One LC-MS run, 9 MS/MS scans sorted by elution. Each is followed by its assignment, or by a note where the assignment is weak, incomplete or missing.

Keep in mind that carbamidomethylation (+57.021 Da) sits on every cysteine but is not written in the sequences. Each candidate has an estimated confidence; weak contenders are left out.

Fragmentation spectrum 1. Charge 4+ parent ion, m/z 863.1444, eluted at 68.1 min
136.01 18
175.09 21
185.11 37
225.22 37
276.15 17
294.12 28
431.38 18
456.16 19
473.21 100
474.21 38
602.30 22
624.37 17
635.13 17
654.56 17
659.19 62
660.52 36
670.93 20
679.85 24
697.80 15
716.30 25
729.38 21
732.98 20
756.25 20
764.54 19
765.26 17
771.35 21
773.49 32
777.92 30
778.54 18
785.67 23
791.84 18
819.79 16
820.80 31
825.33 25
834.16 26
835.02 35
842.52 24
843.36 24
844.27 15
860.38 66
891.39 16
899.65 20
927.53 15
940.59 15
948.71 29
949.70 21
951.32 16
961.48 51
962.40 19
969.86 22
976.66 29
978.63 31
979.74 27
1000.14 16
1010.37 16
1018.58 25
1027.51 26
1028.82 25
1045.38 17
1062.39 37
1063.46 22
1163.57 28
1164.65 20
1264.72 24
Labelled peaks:
mz,ion
175.09,y1
473.21,y4
602.30,y5
659.19,y6
773.49,y7
860.38,y8
961.48,y9
1163.57,y11
1264.72,y12
225.22,b2
948.71,b17²⁺
1027.51,b19²⁺
456.16,y4-NH3
756.25,y7-NH3
1045.38,y10-NH3
294.12,b3-H3PO4
785.67,b15-H3PO4²⁺
899.65,b17-H3PO4²⁺
978.63,b19-H3PO4²⁺
1018.58,b19-H2O²⁺
842.52,b16-H3PO4²⁺ or y8-H2O
891.39,y17²⁺ or b16²⁺
1062.39,y10 or y20²⁺
474.21,y4+i
962.40,y9+i
1164.65,y11+i
Sequence: SHS[Phospho]HSAATRPTLNNINNTGMTTTTSNGEPNSR selected as M+1
Est. probability: 0.55
Could also be: SHSHS[Phospho]AATRPTLNNINNTGMTTTTSNGEPNSR selected as M+1 - 0.15; SHSHSAAT[Phospho]RPTLNNINNTGMTTTTSNGEPNSR selected as M+1 - 0.10; SHSHSAATRPT[Phospho]LNNINNTGMTTTTSNGEPNSR selected as M+1 - 0.10
Too few site-determining ions to place the modification firmly.

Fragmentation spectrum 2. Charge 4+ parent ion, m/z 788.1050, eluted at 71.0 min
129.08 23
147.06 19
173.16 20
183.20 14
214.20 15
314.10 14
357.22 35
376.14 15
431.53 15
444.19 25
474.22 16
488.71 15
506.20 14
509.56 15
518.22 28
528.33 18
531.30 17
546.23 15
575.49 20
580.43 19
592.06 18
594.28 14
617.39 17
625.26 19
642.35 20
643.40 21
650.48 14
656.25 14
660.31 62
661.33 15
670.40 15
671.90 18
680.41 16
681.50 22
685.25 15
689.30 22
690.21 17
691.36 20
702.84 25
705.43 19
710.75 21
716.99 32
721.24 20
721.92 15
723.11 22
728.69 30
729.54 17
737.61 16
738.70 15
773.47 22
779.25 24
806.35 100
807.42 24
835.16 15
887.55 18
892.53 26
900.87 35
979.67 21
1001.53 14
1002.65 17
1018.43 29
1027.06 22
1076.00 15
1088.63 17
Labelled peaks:
mz,ion
147.06,y1
357.22,y3
444.19,y4
531.30,y5
660.31,y6
773.47,y7
887.55,y8
1001.53,y9
1088.63,y10
716.99,b19³⁺
129.08,y1-H2O
691.36,b6-NH3
214.20,a2
661.33,y6+i
Sequence: QLAHEEHINNDGDNDDENSNNIESSPLK selected as M+1
Est. probability: 0.85
Could also be: none of these - 0.15
Order not shown by the fragments: Q1-N18, P26-L27

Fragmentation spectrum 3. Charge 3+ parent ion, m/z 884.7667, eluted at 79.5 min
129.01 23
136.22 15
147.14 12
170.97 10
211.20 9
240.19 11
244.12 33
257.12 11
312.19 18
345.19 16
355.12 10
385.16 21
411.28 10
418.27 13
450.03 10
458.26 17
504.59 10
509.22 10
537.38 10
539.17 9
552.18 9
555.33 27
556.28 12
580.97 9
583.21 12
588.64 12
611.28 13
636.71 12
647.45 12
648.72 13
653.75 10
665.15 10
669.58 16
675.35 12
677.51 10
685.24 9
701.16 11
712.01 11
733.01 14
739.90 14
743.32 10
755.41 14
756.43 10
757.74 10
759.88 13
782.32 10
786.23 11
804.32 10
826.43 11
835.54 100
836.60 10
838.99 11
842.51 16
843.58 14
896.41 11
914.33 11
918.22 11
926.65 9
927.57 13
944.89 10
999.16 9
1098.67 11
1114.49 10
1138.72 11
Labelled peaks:
mz,ion
147.14,y1
244.12,y2
345.19,y3
458.26,y4
555.33,y5
743.32,y7
842.51,y8
1114.49,y11
257.12,b2
385.16,b3
583.21,b5
755.41,b7
826.43,b16²⁺
129.01,b2²⁺ or y1-H2O
556.28,y5+i
Sequence: KQQPTGDST[Phospho]PSGTATNSAVSTPLTPK selected as M+1
Est. probability: 0.25
Could also be: KQQPTGDSTPSGT[Phospho]ATNSAVSTPLTPK selected as M+1 - 0.20; KQQPTGDSTPS[Phospho]GTATNSAVSTPLTPK selected as M+1 - 0.20; KQQPTGDSTPSGTAT[Phospho]NSAVSTPLTPK selected as M+1 - 0.10; none of these - 0.25
Too few site-determining ions to place the modification firmly.

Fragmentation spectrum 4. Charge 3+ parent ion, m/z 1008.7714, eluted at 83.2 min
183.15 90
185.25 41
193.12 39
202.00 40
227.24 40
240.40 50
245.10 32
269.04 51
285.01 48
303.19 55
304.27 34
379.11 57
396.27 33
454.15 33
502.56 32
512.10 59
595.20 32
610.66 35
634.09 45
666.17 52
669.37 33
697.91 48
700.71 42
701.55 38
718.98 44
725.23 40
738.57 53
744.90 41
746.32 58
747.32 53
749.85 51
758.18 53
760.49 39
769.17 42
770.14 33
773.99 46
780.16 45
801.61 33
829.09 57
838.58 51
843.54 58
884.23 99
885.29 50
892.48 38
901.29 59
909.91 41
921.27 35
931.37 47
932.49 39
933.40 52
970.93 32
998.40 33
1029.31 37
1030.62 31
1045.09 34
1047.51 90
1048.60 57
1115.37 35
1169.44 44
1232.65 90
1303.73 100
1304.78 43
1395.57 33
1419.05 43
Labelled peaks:
mz,ion
303.19,y2
746.32,y6
932.49,y8
1047.51,y9
1232.65,y11
269.04,b2
512.10,b4
769.17,b6
884.23,b7
379.11,b3-H2O
1303.73,y12 or b23²⁺
885.29,b7+i
1048.60,y9+i
Sequence: HMQDEQDSS[Phospho]ENEPIANADSVTNIDRK selected as M+1
Est. probability: 0.60
Could also be: HMQDEQDS[Phospho]SENEPIANADSVTNIDRK selected as M+1 - 0.25
Too few site-determining ions to place the modification firmly.

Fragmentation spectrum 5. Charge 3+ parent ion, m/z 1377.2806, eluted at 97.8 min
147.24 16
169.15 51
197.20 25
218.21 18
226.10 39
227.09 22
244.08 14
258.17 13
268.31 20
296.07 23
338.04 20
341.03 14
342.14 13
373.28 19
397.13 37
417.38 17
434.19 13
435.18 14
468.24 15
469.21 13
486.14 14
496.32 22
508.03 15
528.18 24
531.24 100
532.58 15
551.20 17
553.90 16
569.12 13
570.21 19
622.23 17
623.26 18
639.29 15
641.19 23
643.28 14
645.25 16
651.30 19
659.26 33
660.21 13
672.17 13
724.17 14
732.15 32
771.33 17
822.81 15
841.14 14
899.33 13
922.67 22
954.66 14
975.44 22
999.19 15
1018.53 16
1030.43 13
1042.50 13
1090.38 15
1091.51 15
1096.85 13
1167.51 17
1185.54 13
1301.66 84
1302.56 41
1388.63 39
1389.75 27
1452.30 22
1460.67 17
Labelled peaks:
mz,ion
147.24,y1
218.21,y2
434.19,y4
531.24,y5
645.25,y6
732.15,y7
975.44,y9
1090.38,y10
1301.66,y12
651.30,y12²⁺
1388.63,y13
244.08,b2
373.28,b3
569.12,b5
226.10,b2-H2O
551.20,b5-H2O
622.23,b6-H2O
623.26,b6-NH3
1302.56,y12+i
1389.75,y13+i
Sequence: ENEPVAEVADENKMPEDTTDVEQVASPNDNESNPSEAK selected as M+1
Est. probability: 0.55
Could also be: ENEPVAEVADENKMPEDTTDVEQVASPN[Deamidated]DNESNPSEAK - 0.10; ENEPVAEVADENKMPEDTTDVEQ[Deamidated]VASPNDNESNPSEAK - 0.10; ENEPVAEVADEN[Deamidated]KMPEDTTDVEQVASPNDNESNPSEAK - 0.05; none of these - 0.20

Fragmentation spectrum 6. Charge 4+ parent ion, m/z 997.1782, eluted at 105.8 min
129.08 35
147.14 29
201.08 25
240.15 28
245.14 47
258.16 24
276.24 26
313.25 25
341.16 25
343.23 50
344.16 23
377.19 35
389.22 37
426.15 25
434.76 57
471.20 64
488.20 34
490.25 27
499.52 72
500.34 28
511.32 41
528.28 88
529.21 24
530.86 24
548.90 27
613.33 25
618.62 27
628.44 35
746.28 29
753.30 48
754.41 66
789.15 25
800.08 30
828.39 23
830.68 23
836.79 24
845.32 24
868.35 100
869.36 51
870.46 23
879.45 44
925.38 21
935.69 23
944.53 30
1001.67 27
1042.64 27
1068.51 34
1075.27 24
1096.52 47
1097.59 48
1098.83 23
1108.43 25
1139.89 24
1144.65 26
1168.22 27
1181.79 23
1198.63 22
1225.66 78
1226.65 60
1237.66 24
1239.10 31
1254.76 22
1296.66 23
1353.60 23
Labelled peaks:
mz,ion
147.14,y1
276.24,y2
389.22,y3
845.32,y7
1001.67,y8
343.23,b3
471.20,b4
528.28,b5
313.25,b6²⁺
753.30,b7
377.19,b7²⁺
868.35,b8
434.76,b8²⁺
499.52,b9²⁺
1096.52,b10
548.90,b10²⁺
1225.66,b11
613.33,b11²⁺
836.79,b15²⁺
258.16,y2-H2O
828.39,y7-NH3
1068.51,a10
129.08,a1 or y1-H2O
1237.66,b32³⁺ or y10-H3PO4
1296.66,b12 or y22-H3PO4²⁺
529.21,b5+i
869.36,b8+i
1226.65,b11+i
Sequence: RADQGPQDEVEATQM[Oxidation]NDLTSAIS[Phospho]PS[Phospho]S[Phospho]RQAQELEK
Est. probability: 0.35
Could also be: RADQGPQDEVEATQM[Oxidation]NDLTS[Phospho]AIS[Phospho]PSS[Phospho]RQAQELEK - 0.25; RADQGPQDEVEATQM[Oxidation]NDLTS[Phospho]AIS[Phospho]PS[Phospho]SRQAQELEK - 0.10; RADQGPQDEVEATQM[Oxidation]NDLT[Phospho]SAIS[Phospho]PSS[Phospho]RQAQELEK - 0.10; none of these - 0.20
Too few site-determining ions to place the modification firmly.

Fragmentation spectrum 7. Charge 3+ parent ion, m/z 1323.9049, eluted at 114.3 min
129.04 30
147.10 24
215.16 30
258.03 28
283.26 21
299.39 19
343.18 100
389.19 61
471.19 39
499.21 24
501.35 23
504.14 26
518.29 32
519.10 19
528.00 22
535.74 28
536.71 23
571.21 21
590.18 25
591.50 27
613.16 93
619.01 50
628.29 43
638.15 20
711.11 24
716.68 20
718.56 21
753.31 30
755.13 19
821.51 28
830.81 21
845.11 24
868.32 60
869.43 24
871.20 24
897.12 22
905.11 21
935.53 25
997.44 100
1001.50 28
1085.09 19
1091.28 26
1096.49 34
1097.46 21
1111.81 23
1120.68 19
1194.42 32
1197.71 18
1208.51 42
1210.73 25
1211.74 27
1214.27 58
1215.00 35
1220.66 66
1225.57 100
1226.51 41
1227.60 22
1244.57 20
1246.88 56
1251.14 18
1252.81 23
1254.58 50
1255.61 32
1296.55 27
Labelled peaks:
mz,ion
147.10,y1
389.19,y3
518.29,y4
1001.50,y8
343.18,b3
471.19,b4
753.31,b7
868.32,b8
997.44,b9
499.21,b9²⁺
1096.49,b10
1225.57,b11
613.16,b11²⁺
1296.55,b12
1194.42,b31³⁺
535.74,y9-H3PO4²⁺
1254.58,y11-H3PO4
1208.51,b11-NH3
1120.68,b21-H3PO4²⁺
129.04,a1 or y1-H2O
1085.09,b20-H3PO4²⁺ or b28³⁺
869.43,b8+i
1097.46,b10+i
1226.51,b11+i
Sequence: RADQGPQDEVEATQMNDLTS[Phospho]AIS[Phospho]PSS[Phospho]RQAQELEK
Est. probability: 0.25
Could also be: RADQGPQDEVEAT[Phospho]QMNDLTSAIS[Phospho]PSS[Phospho]RQAQELEK - 0.20; RADQGPQDEVEATQMNDLT[Phospho]SAIS[Phospho]PSS[Phospho]RQAQELEK - 0.10; RADQGPQDEVEATQMNDLTSAIS[Phospho]PS[Phospho]S[Phospho]RQAQELEK - 0.10; none of these - 0.35
Too few site-determining ions to place the modification firmly.

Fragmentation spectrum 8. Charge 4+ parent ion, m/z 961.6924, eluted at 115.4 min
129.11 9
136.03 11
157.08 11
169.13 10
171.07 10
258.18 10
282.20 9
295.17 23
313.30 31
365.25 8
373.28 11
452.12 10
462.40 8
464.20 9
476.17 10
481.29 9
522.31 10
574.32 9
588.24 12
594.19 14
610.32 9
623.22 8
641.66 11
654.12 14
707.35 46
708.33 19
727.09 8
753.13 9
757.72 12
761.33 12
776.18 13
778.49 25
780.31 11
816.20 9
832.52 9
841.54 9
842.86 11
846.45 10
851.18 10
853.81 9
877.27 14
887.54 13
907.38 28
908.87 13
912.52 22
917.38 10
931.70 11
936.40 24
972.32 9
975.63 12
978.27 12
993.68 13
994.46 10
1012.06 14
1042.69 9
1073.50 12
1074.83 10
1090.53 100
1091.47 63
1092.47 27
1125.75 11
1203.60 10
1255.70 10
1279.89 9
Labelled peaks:
mz,ion
610.32,y5
707.35,y6
778.49,y7
1090.53,y10
1203.60,y11
654.12,b5
1042.69,b17²⁺
157.08,y1-H2O
761.33,y7-NH3
1073.50,y10-NH3
907.38,b8-H3PO4
993.68,b17-H3PO4²⁺ or y9
136.03,Y immonium
708.33,y6+i
1091.47,y10+i
Sequence: WTNDHPSS[Phospho]PSQYQYPSQPALSTSIPSQAPSFSNR selected as M+1
Est. probability: 0.20
Could also be: WTNDHPSSPSQY[Phospho]QYPSQPALSTSIPSQAPSFSNR selected as M+1 - 0.15; WTNDHPSSPSQYQY[Phospho]PSQPALSTSIPSQAPSFSNR selected as M+1 - 0.15; WTNDHPSSPSQYQYPS[Phospho]QPALSTSIPSQAPSFSNR selected as M+1 - 0.10; none of these - 0.40
Too few site-determining ions to place the modification firmly.

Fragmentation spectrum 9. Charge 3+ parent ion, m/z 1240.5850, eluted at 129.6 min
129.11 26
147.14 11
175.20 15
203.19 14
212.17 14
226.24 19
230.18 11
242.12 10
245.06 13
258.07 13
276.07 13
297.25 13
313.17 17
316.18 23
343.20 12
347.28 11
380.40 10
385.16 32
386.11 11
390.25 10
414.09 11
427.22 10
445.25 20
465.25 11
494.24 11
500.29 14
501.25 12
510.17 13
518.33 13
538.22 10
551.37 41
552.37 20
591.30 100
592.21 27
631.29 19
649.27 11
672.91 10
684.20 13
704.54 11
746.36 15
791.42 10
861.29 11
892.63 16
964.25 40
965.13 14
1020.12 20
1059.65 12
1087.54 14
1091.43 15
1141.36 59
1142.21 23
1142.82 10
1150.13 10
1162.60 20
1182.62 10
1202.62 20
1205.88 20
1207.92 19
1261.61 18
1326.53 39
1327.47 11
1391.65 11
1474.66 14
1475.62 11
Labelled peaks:
mz,ion
147.14,y1
276.07,y2
347.28,y3
494.24,y4
591.30,y5
791.42,y7
1091.43,y10
1162.60,y11
390.25,b4
518.33,b5
631.29,b6
316.18,b6²⁺
746.36,b7
861.29,b8
1087.54,b10
1202.62,b11
129.11,y1-H2O
500.29,b5-H2O
1059.65,y21-H3PO4²⁺ or a10
1207.92,precursor-H3PO4³⁺
592.21,y5+i
Sequence: TSNSKIDDLLDWDGPKS[Phospho]DTDTTAAAQTSLPFAEK selected as M+1
Est. probability: 0.35
Could also be: TSNSKIDDLLDWDGPKSDTDT[Phospho]TAAAQTSLPFAEK selected as M+1 - 0.25; TSNSKIDDLLDWDGPKSDTDTT[Phospho]AAAQTSLPFAEK selected as M+1 - 0.20; TSNSKIDDLLDWDGPKSDT[Phospho]DTTAAAQTSLPFAEK selected as M+1 - 0.20
Too few site-determining ions to place the modification firmly.

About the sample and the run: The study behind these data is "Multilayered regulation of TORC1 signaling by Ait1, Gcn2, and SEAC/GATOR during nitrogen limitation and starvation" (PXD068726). Biological source: Saccharomyces cerevisiae. The study examines how the TORC1 regulators Ait1, Gcn2 and SEAC/GATOR tune TORC1 signalling in budding yeast as cells shift from glutamine to proline medium and then to complete nitrogen starvation. Phosphoproteomics, with total protein measured from the enrichment flow-through, is compared across mutant strains and nitrogen conditions. Proteins reduced/alkylated (TCEP, iodoacetamide), digested with LysC then trypsin, C18 desalted, phosphopeptides enriched with Ti(IV)-IMAC (flow-through kept for total protein); label-free LC-MS/MS on Orbitrap Fusion Lumos. The sample was digested using trypsin. Which instrument? Orbitrap Fusion Lumos. Expect fragment mass errors of up to 0.5 m/z.